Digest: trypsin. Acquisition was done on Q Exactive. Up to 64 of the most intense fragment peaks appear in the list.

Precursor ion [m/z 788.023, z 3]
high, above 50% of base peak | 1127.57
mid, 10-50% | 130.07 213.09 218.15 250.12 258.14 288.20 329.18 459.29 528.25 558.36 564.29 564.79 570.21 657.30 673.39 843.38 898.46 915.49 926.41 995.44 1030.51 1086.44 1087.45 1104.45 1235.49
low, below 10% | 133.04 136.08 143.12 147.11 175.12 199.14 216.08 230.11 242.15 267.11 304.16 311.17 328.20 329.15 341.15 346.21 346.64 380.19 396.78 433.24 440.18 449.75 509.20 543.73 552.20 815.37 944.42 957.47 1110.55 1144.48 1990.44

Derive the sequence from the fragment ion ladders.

Precursor m/z 788.023 at 3+ works out to 2361.047 Da neutral mass.

Reading the y ions from the C-terminus, with water plus a proton (19.018) as the start:
y1 147.11: +128.09 = K
y2 218.15: +71.04 = A
y3 346.21: +128.06 = Q
y4 459.29: +113.08 = L/I
y5 558.36: +99.07 = V
y6 673.39: +115.03 = D
y8 915.49: +242.10 = a gap that may be N + Q (this step gives no order)
y9 1030.51: +115.02 = D
y10 1127.57: +97.06 = P
Interval from the last y ion to the full peptide (MH+): 1234.48 = residues left unassigned

From the N-terminus, the b series, with one proton (1.007) as its origin:
b 528.25: +527.24 = residues left unassigned
b 657.30: +129.05 = E
b 843.38: +186.08 = W
b 944.42: +101.04 = T
b 1104.45: +160.03 = C(+57.02)
b 1235.49: +131.04 = M

Reading, N- to C-terminus: [gap 527.24]EWTC[Carbamidomethyl]MPD[gap 242.10]DVLQAK (unresolved stretches are given as masses). L stands for leucine or isoleucine, which have the same mass.

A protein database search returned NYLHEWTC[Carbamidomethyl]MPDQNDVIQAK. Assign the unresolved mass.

NYLH weighs 527.249, for the gap of 527.24.
QN weighs 242.102, for the gap of 242.10.
Its calculated mass is 2361.052 Da, and the precursor gives 2361.047.

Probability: 99%
Labelled peaks: 147.11 (y1); 218.15 (y2); 346.21 (y3); 459.29 (y4); 558.36 (y5); 673.39 (y6); 915.49 (y8); 1030.51 (y9); 1127.57 (y10); 564.29 (y10++); 528.25 (b4); 657.30 (b5); 843.38 (b6); 944.42 (b7); 1104.45 (b8); 1235.49 (b9); 328.20 (y3-H2O); 329.18 (y3-NH3); 898.46 (y8-NH3); 1110.55 (y10-NH3); 926.41 (b7-H2O); 1086.44 (b8-H2O); 543.73 (b8-H2O++); 250.12 (a2); 213.09 (int(PD)); 242.15 (int(IQ)); 267.11 (int(HE)); 329.15 (int(NDV)); 341.15 (int(PDQ)); 380.19 (int(LHE)); 570.21 (int(PDQND)); 133.04 (C(cam) immonium); 136.08 (Y immonium); 564.79 (y10++ isotope)